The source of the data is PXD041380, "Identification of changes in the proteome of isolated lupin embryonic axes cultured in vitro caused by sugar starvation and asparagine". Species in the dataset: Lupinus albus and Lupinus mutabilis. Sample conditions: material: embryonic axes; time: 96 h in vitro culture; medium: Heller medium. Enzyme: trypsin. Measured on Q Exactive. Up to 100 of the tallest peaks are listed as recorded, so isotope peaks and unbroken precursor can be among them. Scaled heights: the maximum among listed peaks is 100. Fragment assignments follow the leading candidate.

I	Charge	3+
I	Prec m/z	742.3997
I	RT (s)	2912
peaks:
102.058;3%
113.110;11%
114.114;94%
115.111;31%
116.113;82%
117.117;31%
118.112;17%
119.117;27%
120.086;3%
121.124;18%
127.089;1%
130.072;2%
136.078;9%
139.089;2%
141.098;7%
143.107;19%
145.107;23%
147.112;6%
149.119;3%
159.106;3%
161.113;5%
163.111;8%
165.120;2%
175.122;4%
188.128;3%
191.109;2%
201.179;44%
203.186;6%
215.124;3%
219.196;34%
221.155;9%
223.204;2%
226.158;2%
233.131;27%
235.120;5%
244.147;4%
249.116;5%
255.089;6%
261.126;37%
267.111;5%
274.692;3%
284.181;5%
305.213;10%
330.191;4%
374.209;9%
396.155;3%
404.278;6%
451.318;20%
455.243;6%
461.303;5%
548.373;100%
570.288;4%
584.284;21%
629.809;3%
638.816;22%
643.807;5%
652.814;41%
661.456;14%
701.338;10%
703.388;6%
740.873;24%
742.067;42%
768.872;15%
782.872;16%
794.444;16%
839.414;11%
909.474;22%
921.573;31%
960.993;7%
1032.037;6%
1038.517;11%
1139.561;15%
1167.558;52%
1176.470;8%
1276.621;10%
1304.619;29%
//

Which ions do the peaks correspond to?
451.318 y1 +K[iTRAQ8plex] | 548.373 y2 +P | 274.692 y2++ | 661.456 y3 +L | 921.573 y5 +PY | 794.444 b4 | 909.474 b5 +D | 455.243 b5++ | 1038.517 b6 +E | 1167.558 b7 +E | 584.284 b7++ | 1304.619 b8 +H | 652.814 b8++ | 701.338 b9++ +P | 782.872 b10++ +Y | 839.414 b11++ +L | 643.807 b8-H2O++ | 1139.561 a7 | 1276.621 a8 | 233.131 int PY-CO | 235.120 int HP | 261.126 int PY | 267.111 int EH | 374.209 int PYL | 396.155 int EEH | 136.078 immonium Y | 305.213 intact tag | 113.110 tag reporter | 114.114 tag reporter | 115.111 tag reporter | 116.113 tag reporter | 117.117 tag reporter | 118.112 tag reporter | 119.117 tag reporter

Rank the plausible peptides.
[iTRAQ8plex]-RAFDDEEHPYLPK[iTRAQ8plex]
Estimated confidence: 0.99

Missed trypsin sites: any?
1 missed: after R1.

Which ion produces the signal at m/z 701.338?
m/z 701.338, ion b9++, the first 9 residues (RAFDDEEHP), charge 2+.